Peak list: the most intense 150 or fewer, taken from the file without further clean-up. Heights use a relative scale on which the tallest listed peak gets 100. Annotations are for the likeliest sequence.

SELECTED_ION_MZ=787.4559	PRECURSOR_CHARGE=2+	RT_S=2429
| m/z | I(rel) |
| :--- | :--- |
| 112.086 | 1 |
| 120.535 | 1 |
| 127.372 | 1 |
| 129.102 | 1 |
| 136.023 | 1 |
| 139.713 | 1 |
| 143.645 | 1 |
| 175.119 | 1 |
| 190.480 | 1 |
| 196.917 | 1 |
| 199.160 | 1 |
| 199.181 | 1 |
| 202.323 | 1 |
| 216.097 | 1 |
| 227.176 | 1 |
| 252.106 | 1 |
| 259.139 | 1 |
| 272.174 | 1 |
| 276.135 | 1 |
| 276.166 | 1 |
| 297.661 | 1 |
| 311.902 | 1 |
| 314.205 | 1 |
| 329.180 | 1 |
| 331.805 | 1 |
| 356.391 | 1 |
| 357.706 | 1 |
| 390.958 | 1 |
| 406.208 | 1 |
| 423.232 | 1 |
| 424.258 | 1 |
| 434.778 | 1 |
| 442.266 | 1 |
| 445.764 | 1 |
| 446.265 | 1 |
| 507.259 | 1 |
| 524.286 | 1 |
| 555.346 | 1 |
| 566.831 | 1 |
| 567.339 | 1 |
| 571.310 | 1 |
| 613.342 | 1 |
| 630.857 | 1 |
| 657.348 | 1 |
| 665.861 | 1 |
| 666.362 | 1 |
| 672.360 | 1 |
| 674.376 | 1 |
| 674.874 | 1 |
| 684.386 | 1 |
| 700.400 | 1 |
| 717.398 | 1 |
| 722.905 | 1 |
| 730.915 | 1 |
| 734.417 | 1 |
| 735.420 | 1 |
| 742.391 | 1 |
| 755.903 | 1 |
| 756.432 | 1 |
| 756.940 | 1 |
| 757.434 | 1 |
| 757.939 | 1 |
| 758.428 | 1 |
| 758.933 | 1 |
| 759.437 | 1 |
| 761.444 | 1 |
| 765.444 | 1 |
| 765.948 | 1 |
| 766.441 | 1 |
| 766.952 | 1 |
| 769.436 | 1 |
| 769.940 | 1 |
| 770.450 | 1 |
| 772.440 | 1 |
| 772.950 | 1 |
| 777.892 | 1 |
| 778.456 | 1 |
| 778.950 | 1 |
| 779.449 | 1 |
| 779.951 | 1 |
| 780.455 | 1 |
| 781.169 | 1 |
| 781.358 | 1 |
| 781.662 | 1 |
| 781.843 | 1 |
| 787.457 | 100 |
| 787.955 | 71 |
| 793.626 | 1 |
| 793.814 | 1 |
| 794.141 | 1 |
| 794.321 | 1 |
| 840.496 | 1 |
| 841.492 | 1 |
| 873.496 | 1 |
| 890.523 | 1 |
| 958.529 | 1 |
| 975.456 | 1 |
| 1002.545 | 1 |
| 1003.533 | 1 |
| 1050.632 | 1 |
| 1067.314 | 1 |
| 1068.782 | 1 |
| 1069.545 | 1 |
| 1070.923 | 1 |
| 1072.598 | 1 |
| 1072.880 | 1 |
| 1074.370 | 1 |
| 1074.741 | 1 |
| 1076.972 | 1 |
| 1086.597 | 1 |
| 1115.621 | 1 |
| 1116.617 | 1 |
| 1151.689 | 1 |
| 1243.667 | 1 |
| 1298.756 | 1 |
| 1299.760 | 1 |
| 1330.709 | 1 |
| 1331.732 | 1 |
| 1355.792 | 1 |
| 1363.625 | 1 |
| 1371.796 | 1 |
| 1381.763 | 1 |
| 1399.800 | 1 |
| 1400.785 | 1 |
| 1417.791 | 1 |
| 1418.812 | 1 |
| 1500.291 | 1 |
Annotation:
y1 175.119
y2 276.166
y3 423.232
y4 524.286
y6 734.417
y7 890.523
y7++ 445.764
y9++ 566.831
y10++ 630.857
y11++ 674.376
y12++ 730.915
b2 227.176
b3 314.205
b4 442.266
b5 555.346
b6 684.386
b7 840.496
b9 1050.632
b10 1151.689
b11 1298.756
b12 1399.800
b12++ 700.400
y2-NH3 259.139
y3-NH3 406.208
y4-NH3 507.259
y6-NH3 717.398
y7-NH3 873.496
y8-NH3 1002.545
y9-NH3 1115.621
y10-NH3 1243.667
y11-NH3 1330.709
y11-NH3++ 665.861
b4-H2O 424.258
b12-H2O 1381.763
a2 199.181
a12 1371.796
prec-H2O++ 778.456
prec-NH3++ 778.950
prec++ 787.457
internal SQ 216.097
internal LSQ 329.180
immonium R-NH3 112.086
y7++ isotope 446.265
y11-NH3++ isotope 666.362
y11++ isotope 674.874
y6 isotope 735.420
prec-NH3++ isotope 779.449
prec-NH3++ 2nd isotope 779.951
prec-NH3++ 3rd isotope 780.455
prec++ isotope 787.955
y9-NH3 isotope 1116.617
b11 isotope 1299.760
Hits: {"LLSQLERPLTFTR": "confident"}
Formula: C71H120N20O20 | Bond coverage: 11 of 12 | Neutral mass: 1572.897 Da | Residues whose order the peaks leave open: P8-L9

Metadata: Recorded for this sample: run type: standard. MS2 fragmentation method: HCD. The peptides are synthetic standards.